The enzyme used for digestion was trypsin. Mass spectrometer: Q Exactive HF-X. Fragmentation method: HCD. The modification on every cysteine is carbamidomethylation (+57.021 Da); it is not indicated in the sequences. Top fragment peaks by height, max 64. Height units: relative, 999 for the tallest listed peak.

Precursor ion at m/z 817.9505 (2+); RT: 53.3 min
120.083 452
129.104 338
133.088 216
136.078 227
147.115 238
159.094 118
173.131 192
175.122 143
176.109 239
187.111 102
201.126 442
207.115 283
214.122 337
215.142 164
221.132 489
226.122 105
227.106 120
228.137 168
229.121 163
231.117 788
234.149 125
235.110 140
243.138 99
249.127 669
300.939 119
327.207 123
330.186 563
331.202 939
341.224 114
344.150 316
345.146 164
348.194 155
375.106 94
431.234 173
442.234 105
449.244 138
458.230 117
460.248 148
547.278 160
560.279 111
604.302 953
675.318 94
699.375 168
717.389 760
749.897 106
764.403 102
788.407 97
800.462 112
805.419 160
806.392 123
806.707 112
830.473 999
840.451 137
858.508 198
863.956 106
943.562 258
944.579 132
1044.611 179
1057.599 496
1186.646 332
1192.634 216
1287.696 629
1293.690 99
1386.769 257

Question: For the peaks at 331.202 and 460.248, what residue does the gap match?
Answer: The difference is 129.046, which corresponds to glutamate (E), residue mass 129.043.

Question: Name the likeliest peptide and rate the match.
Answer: FTVTENIILGSEPSK (very high)

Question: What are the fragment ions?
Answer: F immonium at 120.083, y1-H2O at 129.104, y1 at 147.115, TV-CO internal at 173.131, TV internal at 201.126, a2 at 221.132, EP internal at 227.106, NI internal at 228.137, b2-H2O at 231.117, y2 at 234.149, b2 at 249.127, b3-H2O at 330.186, y3 at 331.202, NII internal at 341.224, TEN internal at 345.146, b3 at 348.194, b4-H2O at 431.234, y4-H2O at 442.234, b4 at 449.244, TENI internal at 458.230, y4 at 460.248, y5 at 547.278, b5-H2O at 560.279, y6 at 604.302, y7-H2O at 699.375, y7 at 717.389, b7 at 805.419, y8 at 830.473, y9 at 943.562, y10 at 1057.599, y11 at 1186.646, y12 at 1287.696, y13 at 1386.769